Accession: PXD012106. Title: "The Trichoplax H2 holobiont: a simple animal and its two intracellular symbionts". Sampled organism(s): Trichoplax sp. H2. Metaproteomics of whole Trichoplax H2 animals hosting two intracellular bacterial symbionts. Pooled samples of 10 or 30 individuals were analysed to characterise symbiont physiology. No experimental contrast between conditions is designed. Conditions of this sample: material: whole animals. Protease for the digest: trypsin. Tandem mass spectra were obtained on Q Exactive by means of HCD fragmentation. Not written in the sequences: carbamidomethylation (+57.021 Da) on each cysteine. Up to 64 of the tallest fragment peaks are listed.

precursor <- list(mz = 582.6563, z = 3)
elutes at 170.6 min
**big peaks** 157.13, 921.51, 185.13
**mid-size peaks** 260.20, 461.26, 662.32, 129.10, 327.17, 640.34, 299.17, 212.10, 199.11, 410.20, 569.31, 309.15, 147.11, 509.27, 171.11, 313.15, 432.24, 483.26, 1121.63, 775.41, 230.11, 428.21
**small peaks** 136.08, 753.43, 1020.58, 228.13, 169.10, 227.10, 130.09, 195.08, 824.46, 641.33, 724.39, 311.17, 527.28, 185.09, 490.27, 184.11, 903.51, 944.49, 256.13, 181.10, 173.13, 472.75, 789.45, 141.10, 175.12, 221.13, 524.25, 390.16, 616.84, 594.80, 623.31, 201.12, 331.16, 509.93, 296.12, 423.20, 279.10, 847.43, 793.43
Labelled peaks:
- a2, 157.13
- y9, 921.51
- b2, 185.13
- y2, 260.20
- y9++, 461.26
- y1-H2O, 129.10
- PTQ internal, 327.17
- y6, 640.34
- b3, 299.17
- NP internal, 212.10
- PT internal, 199.11
- y5, 569.31
- PTQ-H2O internal, 309.15
- y1, 147.11
- PT-CO internal, 171.11
- NPT internal, 313.15
- y4, 432.24
- y14+++, 483.26
- y11, 1121.63
- TQ internal, 230.11
- PTQT internal, 428.21
- y7, 753.43
- y10, 1020.58
- IN internal, 228.13
- PA internal, 169.10
- y1-NH3, 130.09
- y8, 824.46
- y14++, 724.39
- PTQTV internal, 527.28
- PAIAH internal, 490.27
- NP-CO internal, 184.11
- y9-H2O, 903.51
- PT-H2O internal, 181.10
- TV-CO internal, 173.13
- PA-CO internal, 141.10
- y6-NH3, 623.31
- TV internal, 201.12
- TQT internal, 331.16
- HGDL internal, 423.20
Proposed sequence: AINPTQTVPAIAHGDLK
Assignment confidence: 99%
Modified residues: none | Mass error: -0.1 ppm | Explained intensity: 79% | Bond coverage: 12 of 16 | Source protein: glutathione transferase (TRIADDRAFT_38086, B3S535) | Protein positions: 48-64 | Measured neutral mass: 1744.947 Da | Residues the ladder does not order: A1-I2, P4-Q6, G14-D15